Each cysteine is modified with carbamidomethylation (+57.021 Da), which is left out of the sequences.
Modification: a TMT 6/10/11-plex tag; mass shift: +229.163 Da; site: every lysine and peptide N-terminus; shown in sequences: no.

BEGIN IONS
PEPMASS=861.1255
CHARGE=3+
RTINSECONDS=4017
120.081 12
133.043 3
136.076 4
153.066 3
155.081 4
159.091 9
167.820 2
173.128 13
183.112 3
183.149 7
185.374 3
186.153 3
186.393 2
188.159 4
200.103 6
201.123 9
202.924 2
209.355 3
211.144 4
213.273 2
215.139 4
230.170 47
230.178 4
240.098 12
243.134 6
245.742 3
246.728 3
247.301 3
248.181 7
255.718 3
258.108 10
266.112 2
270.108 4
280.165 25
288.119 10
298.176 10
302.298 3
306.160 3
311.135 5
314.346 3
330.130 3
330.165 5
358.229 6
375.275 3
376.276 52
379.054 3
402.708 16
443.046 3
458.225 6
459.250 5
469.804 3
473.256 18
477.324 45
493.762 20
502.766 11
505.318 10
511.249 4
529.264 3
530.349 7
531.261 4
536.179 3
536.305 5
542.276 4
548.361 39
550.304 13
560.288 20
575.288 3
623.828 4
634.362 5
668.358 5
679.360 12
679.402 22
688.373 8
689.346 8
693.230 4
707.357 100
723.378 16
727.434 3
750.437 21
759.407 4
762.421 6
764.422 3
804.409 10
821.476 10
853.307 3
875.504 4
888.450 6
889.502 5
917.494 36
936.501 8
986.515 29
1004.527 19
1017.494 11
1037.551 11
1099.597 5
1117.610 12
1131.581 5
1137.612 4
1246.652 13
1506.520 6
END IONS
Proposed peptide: QDSFPISLEQAVTDAAMATK (confidence 0.99)
Theoretical neutral mass: 2580.3511 Da; Precursor error: +1.4 ppm; Matched intensity: 71%; Bond coverage: 17 of 19; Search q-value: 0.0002; Organism: Rattus norvegicus; Neutral mass: 2580.355 Da
What each peak is:
120.081  imm. F
173.128  internal-IS-CO
183.112  internal-IS-H2O
183.149  internal-PI-CO
200.103  internal-QA
201.123  internal-IS
211.144  internal-PI
215.139  internal-LE-CO
230.170  whole tag
240.098  internal-EQ-H2O
243.134  internal-LE
258.108  internal-EQ
270.108  internal-TDA-H2O
280.165  internal-PIS-H2O
288.119  internal-TDA
298.176  internal-PIS
330.165  internal-SLE
358.229  b1
376.276  y1
458.225  internal-SLEQ
473.256  b2
477.324  y2
530.349  y3-H2O
542.276  b3-H2O
548.361  y3
560.288  b3
668.358  y11++
679.360  a4
679.402  y4
689.346  b4-H2O
707.357  b4
750.437  y5
804.409  b5
821.476  y6
889.502  a6
917.494  b6
936.501  y7
986.515  b7-H2O
1004.527  b7
1037.551  y8
1099.597  b8-H2O
1117.610  b8
1246.652  b9
Probably co-isolated: DTELAEELLQWFLQEEK, charge 3, m/z 860.46; its peaks: y2 505.318, b3 575.288, y3 634.362, b4 688.373, b5 759.407, y4 762.421, y5 875.504, b6 888.450, b7 1017.494

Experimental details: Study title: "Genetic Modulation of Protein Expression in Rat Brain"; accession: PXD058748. The sample was prepared from Rattus norvegicus. The sample: material: whole brain. The sample was digested using trypsin. Spectra were recorded on Orbitrap Fusion using HCD fragmentation.